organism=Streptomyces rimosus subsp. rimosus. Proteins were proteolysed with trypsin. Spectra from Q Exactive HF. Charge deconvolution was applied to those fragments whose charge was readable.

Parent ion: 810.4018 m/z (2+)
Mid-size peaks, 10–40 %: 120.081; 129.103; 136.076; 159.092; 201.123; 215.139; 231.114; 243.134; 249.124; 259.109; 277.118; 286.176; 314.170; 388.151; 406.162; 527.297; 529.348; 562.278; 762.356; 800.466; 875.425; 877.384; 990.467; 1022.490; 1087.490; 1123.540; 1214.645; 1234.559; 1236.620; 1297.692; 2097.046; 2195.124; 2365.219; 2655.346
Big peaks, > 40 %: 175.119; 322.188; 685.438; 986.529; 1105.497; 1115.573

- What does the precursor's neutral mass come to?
  1618.789 Da = 2 × (m/z − 1.00728).

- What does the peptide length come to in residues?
  14 residues long.

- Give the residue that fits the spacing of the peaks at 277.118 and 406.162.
  The distance between the peaks is 129.044, which fits the residue mass of glutamate (E), 129.043.

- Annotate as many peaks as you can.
  986.529 y9, 1115.573 y10, 175.119 y1, 685.438 y6, 1214.645 y11, 277.118 b2, 249.124 a2, 259.109 b2-H2O, 388.151 b3-H2O, 406.162 b3, 120.081 F immonium, 800.466 y7, 529.348 y4

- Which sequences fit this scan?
    EFEVEGEDGVIQLR | 99%